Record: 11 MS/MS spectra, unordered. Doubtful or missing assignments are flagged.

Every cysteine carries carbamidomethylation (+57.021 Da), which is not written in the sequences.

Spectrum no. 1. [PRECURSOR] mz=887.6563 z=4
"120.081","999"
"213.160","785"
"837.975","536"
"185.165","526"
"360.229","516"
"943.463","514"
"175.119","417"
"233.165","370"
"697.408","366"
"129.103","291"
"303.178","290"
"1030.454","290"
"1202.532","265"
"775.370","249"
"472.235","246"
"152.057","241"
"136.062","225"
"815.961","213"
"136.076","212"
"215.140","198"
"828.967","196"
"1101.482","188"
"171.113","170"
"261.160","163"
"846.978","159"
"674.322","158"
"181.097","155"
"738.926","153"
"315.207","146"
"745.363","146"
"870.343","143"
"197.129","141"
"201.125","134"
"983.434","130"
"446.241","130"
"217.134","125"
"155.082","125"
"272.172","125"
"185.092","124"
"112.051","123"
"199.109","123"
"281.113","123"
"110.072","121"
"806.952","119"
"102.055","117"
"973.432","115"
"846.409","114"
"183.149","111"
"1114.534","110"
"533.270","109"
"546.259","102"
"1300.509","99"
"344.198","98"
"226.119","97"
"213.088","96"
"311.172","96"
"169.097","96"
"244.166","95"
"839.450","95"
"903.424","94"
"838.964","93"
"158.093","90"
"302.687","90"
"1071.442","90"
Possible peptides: unknown

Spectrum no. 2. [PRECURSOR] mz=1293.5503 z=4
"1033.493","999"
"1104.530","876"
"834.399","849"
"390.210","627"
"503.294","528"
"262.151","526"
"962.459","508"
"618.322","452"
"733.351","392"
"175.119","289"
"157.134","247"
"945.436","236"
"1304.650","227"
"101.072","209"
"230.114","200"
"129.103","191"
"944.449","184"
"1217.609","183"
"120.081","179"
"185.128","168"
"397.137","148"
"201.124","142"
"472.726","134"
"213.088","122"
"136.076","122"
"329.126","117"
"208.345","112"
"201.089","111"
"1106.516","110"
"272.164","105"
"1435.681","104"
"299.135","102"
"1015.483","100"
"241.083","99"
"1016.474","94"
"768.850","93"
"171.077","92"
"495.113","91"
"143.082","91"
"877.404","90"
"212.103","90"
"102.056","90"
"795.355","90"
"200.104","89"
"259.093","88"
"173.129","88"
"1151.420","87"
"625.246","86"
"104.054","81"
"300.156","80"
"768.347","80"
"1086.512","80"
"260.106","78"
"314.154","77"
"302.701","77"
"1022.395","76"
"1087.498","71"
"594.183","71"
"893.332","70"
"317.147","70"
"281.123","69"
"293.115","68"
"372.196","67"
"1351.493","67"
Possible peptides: unknown

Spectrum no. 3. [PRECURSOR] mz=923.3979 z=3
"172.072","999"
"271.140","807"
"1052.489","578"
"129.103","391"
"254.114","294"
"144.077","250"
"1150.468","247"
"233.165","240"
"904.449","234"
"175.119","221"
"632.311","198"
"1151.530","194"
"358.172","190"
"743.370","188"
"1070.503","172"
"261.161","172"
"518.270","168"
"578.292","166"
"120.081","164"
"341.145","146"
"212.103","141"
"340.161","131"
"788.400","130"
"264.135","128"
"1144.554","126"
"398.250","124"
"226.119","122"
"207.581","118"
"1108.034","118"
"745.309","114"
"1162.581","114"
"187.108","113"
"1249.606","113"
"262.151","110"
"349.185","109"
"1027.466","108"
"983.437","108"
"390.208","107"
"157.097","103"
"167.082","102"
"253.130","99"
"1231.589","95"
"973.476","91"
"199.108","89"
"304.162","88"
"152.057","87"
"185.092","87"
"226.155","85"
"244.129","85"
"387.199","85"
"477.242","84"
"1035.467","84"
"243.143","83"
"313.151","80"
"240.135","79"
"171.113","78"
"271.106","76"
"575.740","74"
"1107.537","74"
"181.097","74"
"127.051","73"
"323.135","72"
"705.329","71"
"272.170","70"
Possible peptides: not identified

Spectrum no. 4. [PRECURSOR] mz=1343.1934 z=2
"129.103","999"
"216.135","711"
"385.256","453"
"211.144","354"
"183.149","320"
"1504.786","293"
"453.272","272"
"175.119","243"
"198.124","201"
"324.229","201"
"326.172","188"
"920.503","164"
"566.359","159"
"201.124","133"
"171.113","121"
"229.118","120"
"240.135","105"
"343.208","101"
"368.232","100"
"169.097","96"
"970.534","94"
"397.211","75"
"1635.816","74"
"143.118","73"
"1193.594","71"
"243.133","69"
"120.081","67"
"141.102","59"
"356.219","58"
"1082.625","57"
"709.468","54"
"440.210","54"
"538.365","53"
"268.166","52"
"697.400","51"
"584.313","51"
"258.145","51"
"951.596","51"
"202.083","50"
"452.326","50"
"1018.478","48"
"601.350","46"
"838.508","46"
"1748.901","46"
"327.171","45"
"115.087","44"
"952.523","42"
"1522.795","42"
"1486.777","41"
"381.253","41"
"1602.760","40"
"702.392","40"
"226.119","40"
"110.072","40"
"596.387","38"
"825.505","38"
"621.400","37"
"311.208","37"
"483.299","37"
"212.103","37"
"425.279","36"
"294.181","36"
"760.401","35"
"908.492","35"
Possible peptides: none found

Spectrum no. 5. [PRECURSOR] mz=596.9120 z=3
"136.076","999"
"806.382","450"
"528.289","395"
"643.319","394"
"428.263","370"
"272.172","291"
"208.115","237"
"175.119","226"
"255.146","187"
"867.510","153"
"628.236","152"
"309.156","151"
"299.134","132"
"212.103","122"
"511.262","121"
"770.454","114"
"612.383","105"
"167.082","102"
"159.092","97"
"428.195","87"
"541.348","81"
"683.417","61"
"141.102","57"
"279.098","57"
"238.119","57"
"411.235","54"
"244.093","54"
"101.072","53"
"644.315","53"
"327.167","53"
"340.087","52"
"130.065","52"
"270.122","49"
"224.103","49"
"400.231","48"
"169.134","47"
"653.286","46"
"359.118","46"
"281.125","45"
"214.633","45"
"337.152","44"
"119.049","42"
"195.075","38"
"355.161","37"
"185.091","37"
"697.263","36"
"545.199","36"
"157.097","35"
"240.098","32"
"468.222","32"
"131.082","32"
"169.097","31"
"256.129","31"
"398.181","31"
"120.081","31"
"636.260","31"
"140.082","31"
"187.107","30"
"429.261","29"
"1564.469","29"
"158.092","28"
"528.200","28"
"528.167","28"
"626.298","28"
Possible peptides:
#1 AS[Phospho]TWQDDVYDQQPR	0.65
#2 AST[Phospho]WQDDVYDQQPR	0.35
Too few site-determining ions to place the modification firmly.
Assigned peaks (first sequence): 136.076 is immonium Y, 806.382 is y6, 528.289 is y4, 643.319 is y5, 272.172 is y2, 175.119 is y1, 255.146 is y2-NH3, 511.262 is y4-NH3, 159.092 is immonium W, 428.195 is b4-H3PO4, 279.098 is int(YD), 244.093 is int(QD), 101.072 is immonium Q, 644.315 is y5+i, 340.087 is b3, 400.231 is y3, 359.118 is int(QDD), 545.199 is int(WQDD), 158.092 is y1-NH3, 626.298 is y5-NH3

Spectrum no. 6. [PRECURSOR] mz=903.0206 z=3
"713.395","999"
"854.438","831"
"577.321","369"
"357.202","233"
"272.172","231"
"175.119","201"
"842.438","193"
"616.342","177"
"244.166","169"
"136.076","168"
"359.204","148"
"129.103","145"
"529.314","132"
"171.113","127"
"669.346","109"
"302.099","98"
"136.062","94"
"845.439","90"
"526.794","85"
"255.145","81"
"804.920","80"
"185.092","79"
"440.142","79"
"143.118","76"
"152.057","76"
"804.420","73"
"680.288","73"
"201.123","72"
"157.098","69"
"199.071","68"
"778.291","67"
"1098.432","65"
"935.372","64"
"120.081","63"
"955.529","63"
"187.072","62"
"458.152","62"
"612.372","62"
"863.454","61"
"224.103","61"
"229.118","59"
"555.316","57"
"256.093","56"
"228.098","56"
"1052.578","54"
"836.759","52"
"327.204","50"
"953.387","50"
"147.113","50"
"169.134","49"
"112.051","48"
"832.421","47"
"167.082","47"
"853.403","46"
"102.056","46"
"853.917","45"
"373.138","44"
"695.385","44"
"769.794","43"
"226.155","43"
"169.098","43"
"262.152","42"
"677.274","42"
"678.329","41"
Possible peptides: no peptide assigned

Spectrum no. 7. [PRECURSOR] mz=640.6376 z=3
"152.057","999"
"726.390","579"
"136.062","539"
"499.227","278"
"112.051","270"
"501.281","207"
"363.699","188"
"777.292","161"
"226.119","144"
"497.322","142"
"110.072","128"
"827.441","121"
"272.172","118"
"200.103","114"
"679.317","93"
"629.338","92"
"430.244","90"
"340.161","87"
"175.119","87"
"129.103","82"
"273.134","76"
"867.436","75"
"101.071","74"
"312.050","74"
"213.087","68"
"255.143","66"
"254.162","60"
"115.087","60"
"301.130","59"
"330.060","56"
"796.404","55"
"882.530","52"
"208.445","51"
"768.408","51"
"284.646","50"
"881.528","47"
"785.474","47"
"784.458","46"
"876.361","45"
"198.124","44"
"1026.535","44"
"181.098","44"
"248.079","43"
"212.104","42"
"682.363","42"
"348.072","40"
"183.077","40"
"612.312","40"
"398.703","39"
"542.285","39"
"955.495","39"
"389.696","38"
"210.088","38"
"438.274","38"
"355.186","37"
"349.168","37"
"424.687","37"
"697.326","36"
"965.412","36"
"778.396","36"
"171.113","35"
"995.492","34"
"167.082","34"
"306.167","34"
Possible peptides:
#1 SREGS[Phospho]PTVAQTPQAGTPR	0.85
#2 S[Phospho]REGSPTVAQTPQAGTPR	0.10
Too few site-determining ions to place the modification firmly.
Assigned peaks (first sequence): 726.390 is y7, 499.227 is b5-H3PO4, 501.281 is y5, 363.699 is y7^2, 777.292 is b7-H2O, 827.441 is y8, 272.172 is y2, 629.338 is y6, 430.244 is y4, 175.119 is y1, 867.436 is b9-H3PO4, 101.071 is immonium Q, 255.143 is y2-NH3, 254.162 is y2-H2O, 796.404 is b8-H3PO4, 876.361 is b8-H2O, 1026.535 is y10, 612.312 is y6-NH3, 398.703 is b8-H3PO4^2, 955.495 is y9, 349.168 is b7-H3PO4^2, 697.326 is b7-H3PO4, 965.412 is b9, 995.492 is b10-H3PO4, 306.167 is y6-H2O^2

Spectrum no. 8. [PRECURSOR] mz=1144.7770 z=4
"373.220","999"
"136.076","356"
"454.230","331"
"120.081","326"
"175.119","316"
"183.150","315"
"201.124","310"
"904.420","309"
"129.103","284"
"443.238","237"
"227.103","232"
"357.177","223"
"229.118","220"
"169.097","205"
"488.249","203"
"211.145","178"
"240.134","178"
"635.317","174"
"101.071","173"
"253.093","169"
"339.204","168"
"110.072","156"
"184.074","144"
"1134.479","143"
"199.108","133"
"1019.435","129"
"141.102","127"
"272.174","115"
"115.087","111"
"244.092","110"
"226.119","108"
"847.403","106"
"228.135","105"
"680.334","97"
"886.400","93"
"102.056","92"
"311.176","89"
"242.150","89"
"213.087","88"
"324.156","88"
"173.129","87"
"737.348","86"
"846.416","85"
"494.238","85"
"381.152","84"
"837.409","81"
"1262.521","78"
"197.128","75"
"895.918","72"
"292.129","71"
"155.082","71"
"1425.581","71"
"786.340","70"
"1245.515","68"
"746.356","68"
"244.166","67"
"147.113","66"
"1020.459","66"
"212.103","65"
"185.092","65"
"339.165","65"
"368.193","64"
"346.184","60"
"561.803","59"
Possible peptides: not identified

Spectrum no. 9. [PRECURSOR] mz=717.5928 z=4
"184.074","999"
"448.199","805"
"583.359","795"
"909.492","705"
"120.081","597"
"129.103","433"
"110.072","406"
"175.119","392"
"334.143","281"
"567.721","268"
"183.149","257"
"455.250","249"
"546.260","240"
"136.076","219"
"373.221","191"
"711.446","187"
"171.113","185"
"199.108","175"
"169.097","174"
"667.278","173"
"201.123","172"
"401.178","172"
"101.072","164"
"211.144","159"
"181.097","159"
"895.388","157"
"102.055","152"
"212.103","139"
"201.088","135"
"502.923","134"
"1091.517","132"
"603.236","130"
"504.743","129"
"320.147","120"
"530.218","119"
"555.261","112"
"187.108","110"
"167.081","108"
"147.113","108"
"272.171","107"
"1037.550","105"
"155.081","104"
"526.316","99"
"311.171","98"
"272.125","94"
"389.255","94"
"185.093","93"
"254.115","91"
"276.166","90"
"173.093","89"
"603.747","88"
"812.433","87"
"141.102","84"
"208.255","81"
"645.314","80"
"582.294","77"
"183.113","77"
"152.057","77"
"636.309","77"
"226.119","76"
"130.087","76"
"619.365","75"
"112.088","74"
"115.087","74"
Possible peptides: not identified

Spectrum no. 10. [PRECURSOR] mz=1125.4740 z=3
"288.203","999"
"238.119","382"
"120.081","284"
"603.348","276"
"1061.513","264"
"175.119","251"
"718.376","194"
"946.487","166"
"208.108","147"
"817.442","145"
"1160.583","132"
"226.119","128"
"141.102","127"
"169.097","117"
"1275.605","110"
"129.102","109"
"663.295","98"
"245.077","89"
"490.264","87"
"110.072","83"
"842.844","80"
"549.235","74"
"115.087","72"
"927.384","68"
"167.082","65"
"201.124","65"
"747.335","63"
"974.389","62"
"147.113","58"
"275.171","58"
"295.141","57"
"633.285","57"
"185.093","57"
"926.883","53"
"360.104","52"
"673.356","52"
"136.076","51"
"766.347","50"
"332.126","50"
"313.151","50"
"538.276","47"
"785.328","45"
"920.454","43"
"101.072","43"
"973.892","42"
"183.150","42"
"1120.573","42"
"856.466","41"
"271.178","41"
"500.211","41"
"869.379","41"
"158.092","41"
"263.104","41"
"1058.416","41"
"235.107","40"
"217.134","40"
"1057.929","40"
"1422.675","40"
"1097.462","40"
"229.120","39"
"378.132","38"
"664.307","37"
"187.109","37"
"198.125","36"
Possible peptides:
#1 APS[Phospho]FDHLRDEDLDEDDFDVDEVDISDIR with an M+2 precursor	0.99
Assigned peaks: 288.203 is y2, 238.119 is b3-H3PO4, 120.081 is immonium F, 603.348 is y5, 1061.513 is y9, 175.119 is y1, 718.376 is y6, 946.487 is y8, 817.442 is y7, 1160.583 is y10, 141.102 is a2, 169.097 is b2, 1275.605 is y11, 245.077 is int(DE), 490.264 is y4, 110.072 is immonium H, 927.384 is b16-H3PO4^2+i, 201.124 is int(IS), 747.335 is b13-H3PO4^2, 633.285 is b11-H3PO4^2, 926.883 is b16-H3PO4^2, 360.104 is int(DED), 271.178 is y2-NH3, 500.211 is b5-H3PO4, 869.379 is b15-H3PO4^2, 158.092 is y1-NH3, 263.104 is int(FD), 1058.416 is b18-H3PO4^2+i, 235.107 is int(FD-CO), 1057.929 is b18-H3PO4^2, 1422.675 is y12, 229.120 is int(DL), 378.132 is int(DDF)

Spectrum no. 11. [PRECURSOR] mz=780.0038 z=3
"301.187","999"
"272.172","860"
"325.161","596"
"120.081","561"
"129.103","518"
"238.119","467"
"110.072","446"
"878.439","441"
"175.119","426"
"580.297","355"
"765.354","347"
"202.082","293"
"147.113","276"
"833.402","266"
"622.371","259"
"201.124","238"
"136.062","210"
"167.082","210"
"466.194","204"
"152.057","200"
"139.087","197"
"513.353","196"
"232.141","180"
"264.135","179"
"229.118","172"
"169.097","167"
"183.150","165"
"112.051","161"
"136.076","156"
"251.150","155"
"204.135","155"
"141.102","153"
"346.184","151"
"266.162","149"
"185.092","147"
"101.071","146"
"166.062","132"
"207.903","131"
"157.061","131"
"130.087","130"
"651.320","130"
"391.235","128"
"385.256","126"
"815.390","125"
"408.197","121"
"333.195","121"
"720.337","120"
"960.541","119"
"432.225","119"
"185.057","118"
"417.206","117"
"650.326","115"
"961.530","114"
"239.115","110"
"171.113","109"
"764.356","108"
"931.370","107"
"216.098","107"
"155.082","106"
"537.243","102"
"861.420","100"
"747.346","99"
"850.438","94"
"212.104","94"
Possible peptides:
#1 LDLDGHNLPPS[Phospho]PAPSS[Phospho]PHNGR	0.70
#2 LDLDGHNLPPS[Phospho]PAPS[Phospho]SPHNGR	0.25
Too few site-determining ions to place the modification firmly.
Assigned peaks (first sequence): 325.161 is y6-H3PO4^2, 110.072 is immonium H, 878.439 is b8, 175.119 is y1, 580.297 is y5, 765.354 is b7, 833.402 is y8-H3PO4, 201.124 is a2, 466.194 is y8^2, 232.141 is y2, 229.118 is b2, 346.184 is y3, 417.206 is y8-H3PO4^2, 861.420 is b8-NH3, 747.346 is precursor-H3PO4^3, 850.438 is a8

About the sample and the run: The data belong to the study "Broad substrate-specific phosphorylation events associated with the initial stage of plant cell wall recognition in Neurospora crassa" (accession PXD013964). The sample was prepared from Neurospora crassa. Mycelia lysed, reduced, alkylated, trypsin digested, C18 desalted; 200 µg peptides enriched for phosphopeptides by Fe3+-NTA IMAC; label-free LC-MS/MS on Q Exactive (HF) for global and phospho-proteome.